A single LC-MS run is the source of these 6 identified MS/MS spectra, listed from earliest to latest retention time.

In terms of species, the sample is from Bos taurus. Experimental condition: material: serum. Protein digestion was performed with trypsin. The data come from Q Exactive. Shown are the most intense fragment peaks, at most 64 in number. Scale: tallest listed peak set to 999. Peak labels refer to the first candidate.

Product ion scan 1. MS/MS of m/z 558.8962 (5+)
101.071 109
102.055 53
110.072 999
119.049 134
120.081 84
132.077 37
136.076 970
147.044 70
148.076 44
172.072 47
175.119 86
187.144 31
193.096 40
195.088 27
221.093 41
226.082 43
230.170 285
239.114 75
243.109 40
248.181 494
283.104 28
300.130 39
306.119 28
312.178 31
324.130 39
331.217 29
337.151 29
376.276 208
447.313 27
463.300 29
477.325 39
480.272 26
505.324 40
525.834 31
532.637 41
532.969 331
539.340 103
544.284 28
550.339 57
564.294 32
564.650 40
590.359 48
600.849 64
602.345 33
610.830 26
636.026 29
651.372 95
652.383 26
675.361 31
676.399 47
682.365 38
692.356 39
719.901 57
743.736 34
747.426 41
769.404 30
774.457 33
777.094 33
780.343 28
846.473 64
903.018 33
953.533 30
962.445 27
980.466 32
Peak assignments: 376.276: y1 +K(tmt), 539.340: y2 +Y, 676.399: y3 +H, 747.426: y4 +A, 564.294: b3 +(tmt)-YGN, 692.356: b4 +Q, 172.072: internal GN, 239.114: internal HT, 243.109: internal NQ, 300.130: internal GNQ, 306.119: internal GEH-H2O, 324.130: internal GEH, 101.071: Q immonium, 102.055: E immonium, 110.072: H immonium, 136.076: Y immonium, 230.170: intact tag
Peptide candidates:
- (tmt)-YGNQVGEHTLGPVHTHSAHYK(tmt) | 90%

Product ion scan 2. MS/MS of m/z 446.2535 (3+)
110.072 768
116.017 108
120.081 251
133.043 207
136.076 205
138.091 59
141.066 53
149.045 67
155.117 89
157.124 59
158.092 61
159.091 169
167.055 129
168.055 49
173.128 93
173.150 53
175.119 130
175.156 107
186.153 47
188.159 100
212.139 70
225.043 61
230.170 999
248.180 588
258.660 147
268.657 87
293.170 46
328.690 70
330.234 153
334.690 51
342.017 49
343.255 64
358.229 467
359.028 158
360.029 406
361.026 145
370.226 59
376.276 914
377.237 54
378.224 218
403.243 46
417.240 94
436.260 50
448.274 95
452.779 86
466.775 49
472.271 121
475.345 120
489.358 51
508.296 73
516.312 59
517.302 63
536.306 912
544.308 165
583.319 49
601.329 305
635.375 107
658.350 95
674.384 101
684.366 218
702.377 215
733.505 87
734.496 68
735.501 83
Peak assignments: 376.276: y1 +K(tmt), 536.306: y2 +C(cam), 268.657: y2 2+, 635.375: y3 +V, 358.229: b1 +(tmt)-Q, 544.308: b2 +W, 601.329: b3 +G, 702.377: b4 +T, 583.319: b3-H2O, 684.366: b4-H2O, 330.234: a1, 516.312: a2, 674.384: a4, 133.043: C(cam) immonium, 159.091: W immonium, 230.170: intact tag
Peptide candidates:
- (tmt)-QWGTVC(cam)K(tmt) | 98%

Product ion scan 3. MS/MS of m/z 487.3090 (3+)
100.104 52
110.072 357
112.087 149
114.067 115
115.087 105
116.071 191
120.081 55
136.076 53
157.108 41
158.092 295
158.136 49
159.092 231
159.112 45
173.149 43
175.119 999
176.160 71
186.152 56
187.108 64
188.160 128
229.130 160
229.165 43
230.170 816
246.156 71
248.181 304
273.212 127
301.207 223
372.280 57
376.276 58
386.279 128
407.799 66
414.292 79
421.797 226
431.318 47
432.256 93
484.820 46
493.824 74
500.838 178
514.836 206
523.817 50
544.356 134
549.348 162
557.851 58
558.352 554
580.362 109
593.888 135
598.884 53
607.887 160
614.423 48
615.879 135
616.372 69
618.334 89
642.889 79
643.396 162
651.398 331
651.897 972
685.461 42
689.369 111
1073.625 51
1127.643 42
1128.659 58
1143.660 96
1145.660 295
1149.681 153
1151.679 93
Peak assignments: 175.119: y1 +R, 246.156: y2 +A, 432.256: y4 +SV, 618.334: y5 +W, 689.369: y6 +A, 523.817: y7 2+ +K(tmt), 580.362: y8 2+ +L, 301.207: b1 +(tmt)-A, 414.292: b2 +L, 386.279: b3 2+ +K(tmt), 421.797: b4 2+ +A, 514.836: b5 2+ +W, 558.352: b6 2+ +S, 607.887: b7 2+ +V, 157.108: y1-H2O, 158.092: y1-NH3, 229.130: y2-NH3, 549.348: b6-H2O 2+, 598.884: b7-H2O 2+, 273.212: a1, 159.112: internal SV-CO, 187.108: internal SV, 112.087: R-NH3 immonium, 159.092: W immonium, 230.170: intact tag
Peptide candidates:
- (tmt)-ALK(tmt)AWSVAR | 99%

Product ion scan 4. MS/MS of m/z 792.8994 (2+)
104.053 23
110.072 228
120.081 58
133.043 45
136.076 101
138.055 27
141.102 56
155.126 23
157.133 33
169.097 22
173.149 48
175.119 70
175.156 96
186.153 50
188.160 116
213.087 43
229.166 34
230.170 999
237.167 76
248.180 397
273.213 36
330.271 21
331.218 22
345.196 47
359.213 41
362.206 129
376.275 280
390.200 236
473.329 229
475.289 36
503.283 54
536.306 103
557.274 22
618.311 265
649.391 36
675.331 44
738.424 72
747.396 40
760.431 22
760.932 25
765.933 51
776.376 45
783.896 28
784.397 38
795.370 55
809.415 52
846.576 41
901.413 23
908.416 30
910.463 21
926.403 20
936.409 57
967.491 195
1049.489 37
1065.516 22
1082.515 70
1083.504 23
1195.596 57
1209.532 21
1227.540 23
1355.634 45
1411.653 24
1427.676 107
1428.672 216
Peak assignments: 376.275: y1 +K(tmt), 536.306: y2 +C(cam), 649.391: y3 +L, 809.415: y4 +C(cam), 910.463: y5 +T, 967.491: y6 +G, 1082.515: y7 +D, 1195.596: y8 +I, 390.200: b1 +(tmt)-C(cam), 503.283: b2 +I, 618.311: b3 +D, 675.331: b4 +G, 776.376: b5 +T, 936.409: b6 +C(cam), 1049.489: b7 +L, 1209.532: b8 +C(cam), 362.206: a1, 475.289: a2, 908.416: a6, 783.896: prec-H2O 2+, 133.043: C(cam) immonium, 230.170: intact tag, 784.397: prec-H2O 2+ isotope
Peptide candidates:
- (tmt)-C(cam)IDGTC(cam)LC(cam)K(tmt) | 99%

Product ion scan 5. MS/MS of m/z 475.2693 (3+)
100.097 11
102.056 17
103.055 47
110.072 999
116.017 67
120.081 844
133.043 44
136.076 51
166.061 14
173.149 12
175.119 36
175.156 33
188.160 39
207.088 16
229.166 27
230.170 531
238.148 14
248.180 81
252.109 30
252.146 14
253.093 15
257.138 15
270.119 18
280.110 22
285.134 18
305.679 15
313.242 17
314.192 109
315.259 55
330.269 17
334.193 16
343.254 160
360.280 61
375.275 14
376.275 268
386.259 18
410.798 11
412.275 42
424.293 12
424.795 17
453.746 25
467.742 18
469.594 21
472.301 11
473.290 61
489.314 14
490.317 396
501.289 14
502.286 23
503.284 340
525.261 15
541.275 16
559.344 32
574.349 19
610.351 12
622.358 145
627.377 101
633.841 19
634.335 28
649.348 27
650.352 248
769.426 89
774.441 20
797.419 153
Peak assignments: 376.275: y1 +K(tmt), 490.317: y2 +N, 627.377: y3 +H, 314.192: y3 2+, 774.441: y4 +F, 541.275: y6 2+ +C(cam)F, 343.254: b1 +(tmt)-L, 503.284: b2 +C(cam), 650.352: b3 +F, 797.419: b4 +F, 467.742: b5 2+ +H, 473.290: y2-NH3, 610.351: y3-NH3, 305.679: y3-NH3 2+, 315.259: a1, 622.358: a3, 769.426: a4, 469.594: prec-NH3 3+, 252.109: internal HN, 257.138: internal FH-CO, 285.134: internal FH, 110.072: H immonium, 120.081: F immonium, 133.043: C(cam) immonium, 230.170: intact tag
Peptide candidates:
- (tmt)-LC(cam)FFHNK(tmt) | 99%

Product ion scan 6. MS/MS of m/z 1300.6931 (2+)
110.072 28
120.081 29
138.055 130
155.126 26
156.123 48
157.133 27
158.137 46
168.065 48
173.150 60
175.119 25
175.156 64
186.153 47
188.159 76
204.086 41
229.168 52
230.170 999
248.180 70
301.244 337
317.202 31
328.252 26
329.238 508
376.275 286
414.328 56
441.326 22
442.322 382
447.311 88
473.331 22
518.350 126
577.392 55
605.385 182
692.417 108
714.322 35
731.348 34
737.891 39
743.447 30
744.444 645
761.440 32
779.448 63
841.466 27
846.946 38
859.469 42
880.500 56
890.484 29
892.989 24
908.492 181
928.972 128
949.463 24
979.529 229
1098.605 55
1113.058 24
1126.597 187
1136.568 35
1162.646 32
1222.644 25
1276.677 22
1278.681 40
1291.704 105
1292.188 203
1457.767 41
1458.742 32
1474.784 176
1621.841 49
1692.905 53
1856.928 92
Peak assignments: 376.275: y1 +K(tmt), 447.311: y2 +A, 518.350: y3 +A, 744.444: y5 +PE, 859.469: y6 +D, 1162.646: y8 +FR, 1276.677: y9 +N, 1474.784: y11 +PT, 737.891: y11 2+, 1621.841: y12 +F, 846.946: y13 2+ +A, 1136.568: y18 2+, 329.238: b1 +(tmt)-V, 442.322: b2 +L, 605.385: b3 +Y, 692.417: b4 +S, 779.448: b5 +S, 908.492: b6 +E, 979.529: b7 +A, 1126.597: b8 +F, 1856.928: b14, 928.972: b14 2+, 1113.058: b18 2+, 841.466: y6-H2O, 1457.767: y11-NH3, 761.440: b5-H2O, 890.484: b6-H2O, 301.244: a1, 414.328: a2, 577.392: a3, 880.500: a6, 1098.605: a8, 1292.188: prec-NH3 2+, 731.348: internal PTNFRD, 120.081: F immonium, 230.170: intact tag
Peptide candidates:
- (tmt)-VLYSSEAFPTNFRDPEAAK(tmt) | 99%